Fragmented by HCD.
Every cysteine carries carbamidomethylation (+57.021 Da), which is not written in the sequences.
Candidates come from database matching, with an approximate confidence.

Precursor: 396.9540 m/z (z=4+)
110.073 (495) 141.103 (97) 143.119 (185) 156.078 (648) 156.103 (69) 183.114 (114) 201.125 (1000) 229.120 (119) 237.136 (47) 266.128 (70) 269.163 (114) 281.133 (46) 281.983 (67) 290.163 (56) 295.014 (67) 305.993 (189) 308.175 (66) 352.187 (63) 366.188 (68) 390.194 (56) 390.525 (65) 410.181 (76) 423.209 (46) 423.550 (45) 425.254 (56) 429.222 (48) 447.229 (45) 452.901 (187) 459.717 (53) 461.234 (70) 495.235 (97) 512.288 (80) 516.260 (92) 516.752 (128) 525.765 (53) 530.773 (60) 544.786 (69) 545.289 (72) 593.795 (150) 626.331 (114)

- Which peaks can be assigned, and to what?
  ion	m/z
y1	156.078
y2	269.163
y4	425.254
y5	512.288
y6	626.331
y9 2+	461.234
y11 2+	593.795
y12 3+	429.222
y13 3+	452.901
b2	229.120
y10-H2O 2+	516.260
y10-NH3 2+	516.752
a2	201.125
internal VH	237.136
internal HQ	266.128
internal AVH	308.175
internal TGHN	410.181
imm(H)	110.073

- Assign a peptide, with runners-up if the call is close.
  1) DLAVHQTGHNSGVIH [0.99]

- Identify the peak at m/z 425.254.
  What appears at m/z 425.254 is y4, namely the last 4 residues (GVIH), charge 1+.

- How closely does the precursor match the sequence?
  The theoretical value, m/z 396.9524, yields a relative error of +4.1 ppm.

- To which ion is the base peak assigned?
  For m/z 201.125, the assignment is a2: the first 2 residues (DL), charge 1+, minus CO.